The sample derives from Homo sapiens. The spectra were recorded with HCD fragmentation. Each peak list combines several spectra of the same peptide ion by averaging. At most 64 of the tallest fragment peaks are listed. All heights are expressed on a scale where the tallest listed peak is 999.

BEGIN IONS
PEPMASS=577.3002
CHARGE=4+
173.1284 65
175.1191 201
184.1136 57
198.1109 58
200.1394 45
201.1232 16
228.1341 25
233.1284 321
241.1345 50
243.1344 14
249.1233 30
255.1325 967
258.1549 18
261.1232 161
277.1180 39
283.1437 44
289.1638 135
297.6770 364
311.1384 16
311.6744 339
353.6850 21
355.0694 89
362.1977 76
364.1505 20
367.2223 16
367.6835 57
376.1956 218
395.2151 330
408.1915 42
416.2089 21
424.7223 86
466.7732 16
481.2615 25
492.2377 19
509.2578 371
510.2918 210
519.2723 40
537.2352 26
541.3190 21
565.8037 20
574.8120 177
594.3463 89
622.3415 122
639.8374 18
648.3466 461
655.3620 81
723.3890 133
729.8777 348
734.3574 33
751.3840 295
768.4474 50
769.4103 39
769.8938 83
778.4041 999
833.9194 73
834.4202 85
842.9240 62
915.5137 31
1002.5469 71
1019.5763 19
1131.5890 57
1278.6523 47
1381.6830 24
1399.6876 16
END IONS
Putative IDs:
- RTHNLEPYFESFINNLRR, probability 99%
PTMs: none
Chemical formula: C103H156N32O29
Theoretical neutral mass: 2305.1716 Da
Source protein: Keratin, type II cytoskeletal 1 (KRT1, P04264)
Position in protein: 223-240
Protein's organism: Homo sapiens
Assignments: y1 (175.1191), y7++ (466.7732), y8 (1019.5763), y8++ (510.2918), y9++ (574.8120), y10++ (648.3466), y11++ (729.8777), y12++ (778.4041), y12+++ (519.2723), y13++ (842.9240), b2 (258.1549), b3 (395.2151), b3++ (198.1109), b4 (509.2578), b4++ (255.1325), b5 (622.3415), b5++ (311.6744), b6 (751.3840), b6++ (376.1956), b7++ (424.7223), y4-NH3 (541.3190), y5-NH3 (655.3620), y6-NH3 (768.4474), y7-NH3 (915.5137), y8-NH3 (1002.5469), y9-NH3 (1131.5890), y9-H2O++ (565.8037), y10-NH3 (1278.6523), y10-NH3++ (639.8374), y12-NH3++ (769.8938), y13-H2O++ (833.9194), y13-NH3++ (834.4202), b6-NH3 (734.3574), b6-NH3++ (367.6835), b7-NH3++ (416.2089), a3 (367.2223), a4 (481.2615), a5 (594.3463), a6 (723.3890), int NL-CO (200.1394), int NL (228.1341), int PY-CO (233.1284), int LE (243.1344), int FE-CO (249.1233), int PY (261.1232), int FE (277.1180), int YF-CO (283.1437), int YF (311.1384), int FES (364.1505), int PYF (408.1915), int EPYF (537.2352)